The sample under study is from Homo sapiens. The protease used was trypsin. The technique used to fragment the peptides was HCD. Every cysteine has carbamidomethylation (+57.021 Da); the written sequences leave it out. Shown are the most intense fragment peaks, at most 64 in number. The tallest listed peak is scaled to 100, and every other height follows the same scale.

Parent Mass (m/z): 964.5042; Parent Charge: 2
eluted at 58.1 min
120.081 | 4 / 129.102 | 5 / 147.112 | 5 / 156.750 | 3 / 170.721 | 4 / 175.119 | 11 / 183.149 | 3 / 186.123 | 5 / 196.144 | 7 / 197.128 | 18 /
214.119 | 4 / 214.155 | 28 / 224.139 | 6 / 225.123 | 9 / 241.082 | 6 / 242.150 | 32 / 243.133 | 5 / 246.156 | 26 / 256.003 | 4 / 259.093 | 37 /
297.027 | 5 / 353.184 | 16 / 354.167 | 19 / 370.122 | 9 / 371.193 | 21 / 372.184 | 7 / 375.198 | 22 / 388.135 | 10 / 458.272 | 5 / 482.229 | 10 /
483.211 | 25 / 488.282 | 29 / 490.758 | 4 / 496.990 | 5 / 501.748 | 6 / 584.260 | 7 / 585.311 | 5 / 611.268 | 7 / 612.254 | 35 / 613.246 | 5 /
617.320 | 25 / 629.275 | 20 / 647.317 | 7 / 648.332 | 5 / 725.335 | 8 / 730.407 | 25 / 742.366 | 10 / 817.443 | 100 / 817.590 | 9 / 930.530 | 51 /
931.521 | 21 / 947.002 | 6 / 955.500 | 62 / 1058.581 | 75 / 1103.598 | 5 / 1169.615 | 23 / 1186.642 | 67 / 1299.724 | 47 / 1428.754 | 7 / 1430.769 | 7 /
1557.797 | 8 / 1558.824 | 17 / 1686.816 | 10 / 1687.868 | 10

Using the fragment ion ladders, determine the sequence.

Converting the precursor at m/z 964.5042 (2+) to neutral mass gives 1926.994 Da.

y series, C-terminal residue first, counted from water plus a proton (19.018):
y1 175.119: +156.101 = R
y2 246.156: +71.037 = A
y3 375.198: +129.042 = E
y4 488.282: +113.084 = L/I
y5 617.320: +129.038 = E
y6 730.407: +113.087 = L/I
y7 817.443: +87.036 = S
y8 930.530: +113.087 = L/I
y9 1058.581: +128.051 = Q
y10 1186.642: +128.061 = Q
y11 1299.724: +113.082 = L/I
y12 1428.754: +129.030 = E
y13 1557.797: +129.043 = a mass that would fit E
End of the y ladder to MH+: 370.20 = a gap, not read here

b ions in order from the N-terminus, measured from a proton (1.007):
b2 242.150: +241.143 = a mass that would fit L/I + Q
b3 371.193: +129.043 = E
b5 629.275: +258.082 = a mass that would fit E + E
b6 742.366: +113.091 = L/I

These steps get as far as <241.143>E<129.043>ELQQLSLELEAR, leaving the gaps open. Any L could be I.

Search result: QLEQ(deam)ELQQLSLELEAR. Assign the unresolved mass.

- QL: calculated 241.143, observed 241.143
- Q(deam): calculated 129.043, observed 129.043
Total: 1926.990 Da calculated, 1926.994 Da from the precursor.

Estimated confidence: 99%
Peak labels: 175.119 = y1 | 214.155 = a2 | 224.139 = b2-H2O | 225.123 = b2-NH3 | 241.082 = EQ(deam)-H2O internal | 242.150 = b2 | 243.133 = LE internal | 246.156 = y2 | 259.093 = EQ(deam) internal | 353.184 = b3-H2O | 354.167 = b3-NH3 | 370.122 = EQ(deam)E-H2O internal | 371.193 = b3 | 375.198 = y3 | 388.135 = EQ(deam)E internal | 482.229 = b4-H2O | 483.211 = b4-NH3 | 488.282 = y4 | 585.311 = y10-NH3(2+) | 611.268 = b5-H2O | 612.254 = b5-NH3 | 617.320 = y5 | 629.275 = b5 | 725.335 = b6-NH3 | 730.407 = y6 | 742.366 = b6 | 817.443 = y7 | 930.530 = y8 | 955.500 = precursor-H2O(2+) | 1058.581 = y9 | 1169.615 = y10-NH3 | 1186.642 = y10 | 1299.724 = y11 | 1428.754 = y12 | 1557.797 = y13